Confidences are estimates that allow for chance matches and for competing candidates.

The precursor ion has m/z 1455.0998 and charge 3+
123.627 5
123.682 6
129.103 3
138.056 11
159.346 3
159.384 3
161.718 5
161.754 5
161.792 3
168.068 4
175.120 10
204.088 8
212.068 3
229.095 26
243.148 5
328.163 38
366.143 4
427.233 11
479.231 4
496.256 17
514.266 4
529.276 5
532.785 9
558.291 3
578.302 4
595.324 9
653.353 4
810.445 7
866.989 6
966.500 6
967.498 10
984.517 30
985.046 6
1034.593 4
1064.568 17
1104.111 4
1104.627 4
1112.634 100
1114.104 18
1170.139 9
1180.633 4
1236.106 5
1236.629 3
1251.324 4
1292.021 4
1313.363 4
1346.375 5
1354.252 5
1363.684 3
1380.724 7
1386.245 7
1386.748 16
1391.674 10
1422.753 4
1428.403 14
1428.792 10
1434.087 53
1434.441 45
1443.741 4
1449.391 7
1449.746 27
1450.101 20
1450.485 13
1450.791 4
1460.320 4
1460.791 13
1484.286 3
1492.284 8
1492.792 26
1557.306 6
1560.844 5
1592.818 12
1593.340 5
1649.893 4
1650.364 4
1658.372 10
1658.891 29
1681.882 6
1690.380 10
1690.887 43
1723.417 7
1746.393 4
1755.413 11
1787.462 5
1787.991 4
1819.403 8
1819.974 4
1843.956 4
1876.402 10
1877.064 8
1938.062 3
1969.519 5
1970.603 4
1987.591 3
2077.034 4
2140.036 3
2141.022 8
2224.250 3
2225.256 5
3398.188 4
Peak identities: y1 = 175.120 | y4 = 529.276 | y9 = 1064.568 | y9++ = 532.785 | y11++ = 653.353 | y14++ = 810.445 | y15++ = 866.989 | y17++ = 985.046 | y18++ = 1034.593 | y20 = 2224.250 | y20++ = 1112.634 | y21++ = 1170.139 | y25++ = 1386.245 | y26++ = 1443.741 | y27++ = 1492.284 | y31++ = 1690.380 | b2 = 229.095 | b3 = 328.163 | b4 = 427.233 | b5 = 514.266 | b9 = 984.517 | b11 = 1180.633 | b13 = 1380.724 | b15 = 1592.818 | b20 = 2140.036 | b31++ = 1650.364 | y20-NH3++ = 1104.111 | y25-CH4SO++ = 1354.252 | y31-NH3++ = 1681.882 | y32-NH3++ = 1746.393 | b2-NH3 = 212.068 | b5-H2O = 496.256 | b6-H2O = 595.324 | b9-H2O = 966.500 | b13-NH3 = 1363.684 | internal NK = 243.148 | y25++ iso1 = 1386.748 | y27++ iso1 = 1492.792 | b20 iso1 = 2141.022 | y20 iso1 = 2225.256
Best candidate: NNVVSVNKEPVAEPDIM[+15.9949]ATN[+0.9840]GVVHVITNVLQPPANRPQER
Estimated confidence: confident
Not ruled out: none found
Modifications: oxidation on M17 and deamidation on N20
Elemental formula: C187H308N56O62S
Calculated mass: 4362.2390 Da
Precursor error: +8.8 ppm
Intensity explained: 46%
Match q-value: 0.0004
From protein: Transforming growth factor-beta-induced protein ig-h3 (TGFBI, Q15582)
Taxon: Homo sapiens
Measured neutral mass: 4362.278 Da

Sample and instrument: The sample was taken from Homo sapiens. The study asks how the expression level of the dominant keratin 14 R125P mutation, which causes epidermolysis bullosa simplex, reshapes the adhesome and matrisome. Integrin adhesion complexes were isolated from isogenic human keratinocyte lines expressing defined ratios of wild-type and mutant K14 and quantified by label-free spectral-count proteomics. Experimental condition: material: integrin adhesion complexes from keratinocytes; time: 72 h culture; extract: DTBP-crosslinked integrin adhesion complex isolation, in-gel trypsin digestion. Digestion was done with trypsin. For these measurements the instrument was Q Exactive HF.